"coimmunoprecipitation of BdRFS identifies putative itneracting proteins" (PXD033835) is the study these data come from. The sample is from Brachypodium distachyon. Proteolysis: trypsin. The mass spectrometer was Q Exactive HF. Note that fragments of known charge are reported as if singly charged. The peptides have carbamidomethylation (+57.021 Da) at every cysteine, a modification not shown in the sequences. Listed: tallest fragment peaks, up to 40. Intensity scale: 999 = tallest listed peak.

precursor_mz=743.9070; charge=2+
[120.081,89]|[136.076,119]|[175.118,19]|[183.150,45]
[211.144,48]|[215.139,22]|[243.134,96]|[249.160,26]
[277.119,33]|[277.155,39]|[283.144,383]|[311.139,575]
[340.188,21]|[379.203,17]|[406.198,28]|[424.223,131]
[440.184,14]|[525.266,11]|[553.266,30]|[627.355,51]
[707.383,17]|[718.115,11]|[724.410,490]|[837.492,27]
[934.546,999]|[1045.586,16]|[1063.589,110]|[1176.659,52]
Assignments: 175.118 (y1 +R) | 627.355 (y7) | 724.410 (y8 +P) | 837.492 (y9 +L) | 934.546 (y10 +P) | 1063.589 (y11 +Q[Deamidated]) | 311.139 (b2 +FY) | 424.223 (b3 +L) | 553.266 (b4 +Q[Deamidated]) | 707.383 (y8-NH3) | 283.144 (a2) | 183.150 (int(PL-CO)) | 211.144 (int(PL)) | 215.139 (int(LQ[Deamidated]-CO)) | 243.134 (int(LQ[Deamidated])) | 249.160 (int(YL-CO)) | 277.155 (int(YL)) | 340.188 (int(LQ[Deamidated]P)) | 406.198 (int(YLQ[Deamidated])) | 120.081 (imm(F)) | 136.076 (imm(Y))
What it could be:
1) FYLQ[Deamidated]PLPPAAAAAR	0.99
PTMs: deamidation on Q4
Elemental formula: C71H107N17O18
Explained intensity: 96%
Backbone bonds with an ion: 7 of 13
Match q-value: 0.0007
Taxon: Brachypodium distachyon
Order not shown by the fragments: F1-Y2, P8-A13